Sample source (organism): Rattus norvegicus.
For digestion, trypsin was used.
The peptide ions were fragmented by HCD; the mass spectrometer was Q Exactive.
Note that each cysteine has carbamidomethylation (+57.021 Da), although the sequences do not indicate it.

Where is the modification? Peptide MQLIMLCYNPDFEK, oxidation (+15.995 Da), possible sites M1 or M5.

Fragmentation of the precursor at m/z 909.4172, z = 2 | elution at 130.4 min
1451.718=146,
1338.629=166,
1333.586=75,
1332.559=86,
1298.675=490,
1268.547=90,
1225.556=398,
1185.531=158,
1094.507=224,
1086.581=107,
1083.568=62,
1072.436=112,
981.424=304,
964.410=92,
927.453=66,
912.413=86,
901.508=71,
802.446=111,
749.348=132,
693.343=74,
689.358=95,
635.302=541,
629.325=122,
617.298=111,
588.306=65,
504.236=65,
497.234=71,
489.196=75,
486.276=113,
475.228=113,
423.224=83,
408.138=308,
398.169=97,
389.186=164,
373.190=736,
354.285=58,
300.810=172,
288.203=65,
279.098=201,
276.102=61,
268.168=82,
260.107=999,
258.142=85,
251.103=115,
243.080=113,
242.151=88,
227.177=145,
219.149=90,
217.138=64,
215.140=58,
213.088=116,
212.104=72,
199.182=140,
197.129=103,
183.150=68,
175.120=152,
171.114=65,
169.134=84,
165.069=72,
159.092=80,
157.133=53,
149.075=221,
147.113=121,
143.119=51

On the basis of b2 at 260.107, b3 at 373.190 and b4 at 486.276, the site that fits is M5, not M1. The modification is assigned to M5: MQLIM[+15.9949]LCYNPDFEK.

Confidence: very high
Ion assignments:
mz,ion
147.113,y1
423.224,y3
635.302,y5
749.348,y6
912.413,y7
1072.436,y8
1185.531,y9
1332.559,y10
260.107,b2
373.190,b3
486.276,b4
258.142,y2-H2O
617.298,y5-H2O
243.080,b2-NH3
489.196,internal PDFE